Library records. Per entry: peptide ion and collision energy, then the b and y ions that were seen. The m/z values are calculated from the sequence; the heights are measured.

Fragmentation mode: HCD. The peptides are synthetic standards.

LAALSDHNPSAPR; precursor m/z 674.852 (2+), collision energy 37
-----
175.12: 113 <y1>
185.13: 809 <b2>
256.17: 594 <b3>
272.17: 186 <y2>
343.21: 86 <y3>
369.25: 27 <b4>
389.70: 120 <y7^2>
430.24: 75 <y4>
447.21: 45 <y8^2>
490.73: 119 <y9^2>
527.29: 999 <y5>
547.27: 98 <y10^2>
582.79: 133 <y11^2>
618.31: 94 <y12^2>
641.34: 463 <y6>
708.37: 53 <b7>
778.40: 634 <y7>
822.41: 77 <b8>
893.42: 234 <y8>
980.45: 662 <y9>
1093.54: 161 <y10>
1164.58: 157 <y11>
1235.61: 68 <y12>
-----

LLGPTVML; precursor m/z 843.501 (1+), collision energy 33
-----
227.18: 330 <b2>
263.14: 769 <y2>
284.20: 484 <b3>
362.21: 245 <y3>
482.30: 218 <b5>
560.31: 999 <y5>
581.37: 358 <b6>
617.33: 548 <y6>
712.41: 186 <b7>
730.42: 123 <y7>
-----

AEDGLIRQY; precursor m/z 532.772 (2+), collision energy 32
-----
182.08: 60 <y1>
201.09: 362 <b2>
310.14: 20 <y2>
316.11: 76 <b3>
373.14: 50 <b4>
466.24: 285 <y3>
486.22: 32 <b5>
579.32: 465 <y4>
692.41: 113 <y5>
749.43: 495 <y6>
755.40: 55 <b7>
864.46: 999 <y7>
883.46: 34 <b8>
993.50: 46 <y8>
-----

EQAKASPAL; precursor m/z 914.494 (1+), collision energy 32
-----
258.11: 459 <b2>
300.19: 281 <y3>
329.15: 295 <b3>
387.22: 146 <y4>
457.24: 190 <b4>
528.28: 718 <b5>
586.36: 232 <y6>
615.31: 999 <b6>
657.39: 185 <y7>
712.36: 61 <b7>
783.40: 121 <b8>
-----

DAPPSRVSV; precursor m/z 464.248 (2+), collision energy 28
-----
118.09: 4 <y1>
187.07: 31 <b2>
205.12: 6 <y2>
284.12: 8 <b3>
322.69: 42 <y6^2>
371.22: 999 <y7^2>
381.18: 1 <b4>
405.71: 1 <b8^2>
406.73: 1 <y8^2>
460.29: 2 <y4>
547.32: 16 <y5>
644.37: 266 <y6>
723.38: 4 <b7>
741.43: 117 <y7>
810.41: 3 <b8>
-----

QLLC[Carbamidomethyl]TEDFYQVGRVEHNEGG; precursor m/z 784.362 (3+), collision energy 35
-----
133.06: 72 <y2>
242.15: 790 <b2>
355.23: 469 <b3>
376.15: 131 <y4>
513.21: 488 <y5>
591.29: 60 <y11^2>
616.31: 102 <b5>
642.25: 126 <y6>
672.82: 73 <y12^2>
741.32: 62 <y7>
746.35: 158 <y13^2>
803.87: 79 <y14^2>
860.38: 91 <b7>
897.42: 229 <y8>
918.91: 117 <y16^2>
954.44: 999 <y9>
1053.51: 704 <y10>
1181.57: 549 <y11>
1344.63: 530 <y12>
1491.70: 118 <y13>
1606.72: 114 <y14>
-----

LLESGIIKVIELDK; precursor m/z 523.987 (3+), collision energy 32
-----
147.11: 206 <y1>
227.18: 283 <b2>
262.14: 126 <y2>
356.22: 22 <b3>
375.22: 77 <y3>
422.76: 23 <y7^2>
479.30: 19 <y8^2>
500.27: 66 <b5>
504.27: 65 <y4>
535.84: 19 <y9^2>
564.36: 98 <y10^2>
607.87: 318 <y11^2>
613.36: 33 <b6>
617.35: 74 <y5>
672.39: 999 <y12^2>
716.42: 130 <y6>
728.93: 500 <y13^2>
844.51: 139 <y7>
953.60: 22 <b9>
957.60: 129 <y8>
1127.70: 14 <y10>
1214.74: 26 <y11>
-----

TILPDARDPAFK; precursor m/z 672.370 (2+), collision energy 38
-----
147.11: 227 <y1>
215.14: 999 <b2>
294.18: 346 <y2>
328.22: 32 <b3>
365.22: 71 <y3>
402.72: 116 <y7^2>
460.24: 6 <y8^2>
462.27: 519 <y4>
508.76: 170 <y9^2>
565.30: 56 <y10^2>
577.30: 23 <y5>
733.40: 14 <y6>
767.44: 31 <b7>
804.44: 572 <y7>
882.47: 220 <b8>
919.46: 75 <y8>
979.52: 7 <b9>
1016.52: 633 <y9>
1050.56: 46 <b10>
1129.60: 173 <y10>
1197.63: 10 <b11>
-----

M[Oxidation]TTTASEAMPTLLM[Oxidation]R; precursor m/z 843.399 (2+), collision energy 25
-----
175.12: 26 <y1>
249.09: 322 <b2>
322.15: 74 <y2>
350.14: 61 <b3>
435.24: 130 <y3>
451.19: 60 <b4>
522.22: 90 <b5>
548.32: 33 <y4>
609.25: 32 <b6>
649.37: 26 <y5>
719.36: 15 <y13^2>
738.30: 52 <b7>
746.42: 999 <y6>
809.33: 131 <b8>
877.46: 385 <y7>
940.38: 99 <b9>
948.50: 374 <y8>
1077.54: 247 <y9>
1164.58: 643 <y10>
1235.61: 291 <y11>
1251.56: 10 <b12>
1336.66: 242 <y12>
1364.64: 15 <b13>
1437.71: 127 <y13>
1538.76: 13 <y14>
-----

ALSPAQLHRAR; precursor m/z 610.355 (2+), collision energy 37
-----
175.12: 967 <y1>
185.13: 686 <b2>
246.16: 132 <y2>
272.16: 165 <b3>
474.78: 999 <y8^2>
518.29: 668 <y9^2>
539.32: 111 <y4>
574.84: 157 <y10^2>
652.40: 70 <y5>
851.50: 73 <y7>
948.55: 265 <y8>
974.55: 149 <b9>
1035.58: 140 <y9>
1045.59: 68 <b10>
-----

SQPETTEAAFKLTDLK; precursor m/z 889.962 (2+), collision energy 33
-----
147.11: 149 <y1>
216.10: 481 <b2>
260.20: 331 <y2>
375.22: 87 <y3>
476.27: 100 <y4>
589.36: 100 <y5>
669.37: 107 <y12^2>
717.45: 96 <y6>
733.89: 53 <y13^2>
782.42: 999 <y14^2>
864.52: 124 <y7>
935.56: 159 <y8>
1006.59: 218 <y9>
1135.64: 114 <y10>
1236.68: 182 <y11>
1337.73: 190 <y12>
1563.83: 329 <y14>
-----

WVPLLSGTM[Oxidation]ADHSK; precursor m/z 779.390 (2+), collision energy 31
-----
147.11: 25 <y1>
234.14: 30 <y2>
286.15: 107 <b2>
371.20: 46 <y3>
383.21: 16 <b3>
486.23: 13 <y4>
496.29: 6 <b4>
531.75: 75 <y10^2>
557.27: 22 <y5>
588.29: 34 <y11^2>
609.38: 5 <b5>
636.82: 999 <y12^2>
686.35: 33 <y13^2>
704.30: 20 <y6>
805.35: 29 <y7>
854.48: 14 <b8>
862.37: 91 <y8>
949.40: 253 <y9>
1062.49: 195 <y10>
1175.57: 39 <y11>
1272.63: 247 <y12>
-----

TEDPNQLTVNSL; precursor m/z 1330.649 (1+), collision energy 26
-----
333.18: 33 <y3>
432.25: 31 <y4>
557.22: 66 <b5>
646.38: 56 <y6>
685.28: 417 <b6>
774.44: 56 <y7>
798.36: 999 <b7>
899.41: 510 <b8>
985.53: 294 <y9>
998.48: 498 <b9>
1100.56: 87 <y10>
1112.52: 127 <b10>
1199.55: 177 <b11>
-----